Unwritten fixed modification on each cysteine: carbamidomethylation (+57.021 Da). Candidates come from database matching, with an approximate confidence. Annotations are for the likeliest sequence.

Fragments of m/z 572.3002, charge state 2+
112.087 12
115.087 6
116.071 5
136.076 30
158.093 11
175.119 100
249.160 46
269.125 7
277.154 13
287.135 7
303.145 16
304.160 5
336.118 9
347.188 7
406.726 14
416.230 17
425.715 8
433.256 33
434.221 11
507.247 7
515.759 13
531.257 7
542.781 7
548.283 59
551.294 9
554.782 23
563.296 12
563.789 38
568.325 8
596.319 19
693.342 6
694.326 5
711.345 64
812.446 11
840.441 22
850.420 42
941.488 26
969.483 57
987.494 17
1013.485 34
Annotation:
y1 +R: 175.119
y2 +E: 304.160
y4 +PF: 548.283
y5 +Y: 711.345
y7²⁺ +YR: 515.759
b2 +LY: 277.154
b3 +R: 433.256
b4 +Y: 596.319
b5²⁺ +P: 347.188
b6 +F: 840.441
b7 +E: 969.483
y1-NH3: 158.093
y2-NH3: 287.135
y4-NH3: 531.257
y5-H2O: 693.342
y5-NH3: 694.326
y6-NH3: 850.420
y6-NH3²⁺: 425.715
y7-NH3: 1013.485
y7-NH3²⁺: 507.247
b3-NH3: 416.230
a2: 249.160
a4: 568.325
a6: 812.446
a7: 941.488
parent-H2O²⁺: 563.296
parent-NH3²⁺: 563.789
immonium R-NH3: 112.087
immonium Y: 136.076
ID: LYRYPFER
Match probability: 0.99
Other possibilities: none close
Error: -1.3 ppm
Share of listed intensity explained: 85%
Backbone bonds with an ion: 7 of 7
Order not shown by the fragments: none

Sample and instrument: Sample details: run type: standard. MS2 fragmentation method: HCD. Sample: chemically synthesised peptides.